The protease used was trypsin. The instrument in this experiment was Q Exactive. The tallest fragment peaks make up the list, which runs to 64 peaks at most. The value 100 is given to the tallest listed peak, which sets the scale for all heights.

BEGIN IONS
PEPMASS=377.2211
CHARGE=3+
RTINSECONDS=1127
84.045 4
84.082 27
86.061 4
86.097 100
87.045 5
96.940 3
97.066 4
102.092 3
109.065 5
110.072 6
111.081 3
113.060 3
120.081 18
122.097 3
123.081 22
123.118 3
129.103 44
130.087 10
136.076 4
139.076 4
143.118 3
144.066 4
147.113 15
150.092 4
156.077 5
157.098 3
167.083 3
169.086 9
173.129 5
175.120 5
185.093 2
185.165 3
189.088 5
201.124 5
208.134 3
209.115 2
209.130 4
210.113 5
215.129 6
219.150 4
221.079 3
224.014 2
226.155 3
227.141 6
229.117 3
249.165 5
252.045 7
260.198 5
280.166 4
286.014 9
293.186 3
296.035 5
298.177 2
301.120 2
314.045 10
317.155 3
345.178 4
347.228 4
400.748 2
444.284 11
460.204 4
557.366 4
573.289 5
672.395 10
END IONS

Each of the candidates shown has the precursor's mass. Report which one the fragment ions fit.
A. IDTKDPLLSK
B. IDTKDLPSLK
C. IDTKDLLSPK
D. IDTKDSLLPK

Candidate B: IDTKDLPSLK.

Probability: 0.99
Ions assigned: 86.097 (imm. L/I), 129.103 (y1-H2O), 84.082 (imm. K-NH3), 147.113 (y1), 444.284 (y4), 672.395 (y6), 130.087 (y1-NH3), 260.198 (y2), 201.124 (a2), 573.289 (b5), 347.228 (y3), 460.204 (int. DTKD), 557.366 (y5), 345.178 (int. DTK), 280.166 (int. LPS-H2O), 229.117 (b2), 400.748 (y7²⁺), 298.177 (int. LPS)